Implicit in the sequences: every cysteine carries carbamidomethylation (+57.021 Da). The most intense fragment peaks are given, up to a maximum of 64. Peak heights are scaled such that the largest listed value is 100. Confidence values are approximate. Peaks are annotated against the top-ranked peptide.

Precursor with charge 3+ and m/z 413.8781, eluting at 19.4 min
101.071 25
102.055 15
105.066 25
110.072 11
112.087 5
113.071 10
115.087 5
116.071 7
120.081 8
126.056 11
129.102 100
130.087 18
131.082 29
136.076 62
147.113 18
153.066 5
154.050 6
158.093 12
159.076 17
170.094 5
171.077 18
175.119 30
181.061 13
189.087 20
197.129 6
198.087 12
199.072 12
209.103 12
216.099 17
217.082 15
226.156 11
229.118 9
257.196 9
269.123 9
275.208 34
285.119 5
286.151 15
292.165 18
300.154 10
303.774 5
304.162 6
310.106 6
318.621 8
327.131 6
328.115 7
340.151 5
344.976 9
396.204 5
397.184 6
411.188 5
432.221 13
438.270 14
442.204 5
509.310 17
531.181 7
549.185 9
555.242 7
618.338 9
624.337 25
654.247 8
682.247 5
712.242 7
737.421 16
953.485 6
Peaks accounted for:
- 147.113: y1
- 275.208: y2
- 438.270: y3
- 509.310: y4
- 624.337: y5
- 737.421: y6
- 953.485: y8
- 159.076: b2
- 129.102: y1-H2O
- 130.087: y1-NH3
- 257.196: y2-H2O
- 304.162: y5-NH3²⁺
- 269.123: b3-H2O
- 131.082: a2
- 300.154: int. IDA
- 101.071: immonium Q
- 102.055: immonium E
- 136.076: immonium Y
First choice: ASQSEIDAYKK, 99%
PTMs: none
Elemental formula: C53H86N14O20
Precursor error: -1.5 ppm
Matched intensity: 48%
Cleavages seen: 8 of 10
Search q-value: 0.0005
Protein match: ATP synthase subunit d, mitochondrial (ATPsynD, Q24251)
Residues: 96-106
Neutral mass: 1238.612 Da

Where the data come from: The sample under study is from Drosophila melanogaster. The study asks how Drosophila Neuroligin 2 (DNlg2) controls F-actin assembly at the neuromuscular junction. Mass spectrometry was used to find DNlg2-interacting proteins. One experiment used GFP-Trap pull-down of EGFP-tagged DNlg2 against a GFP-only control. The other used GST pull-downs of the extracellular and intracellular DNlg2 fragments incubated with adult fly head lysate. Proteins were cut into peptides with trypsin. Mass spectrometer Q Exactive, fragmentation HCD.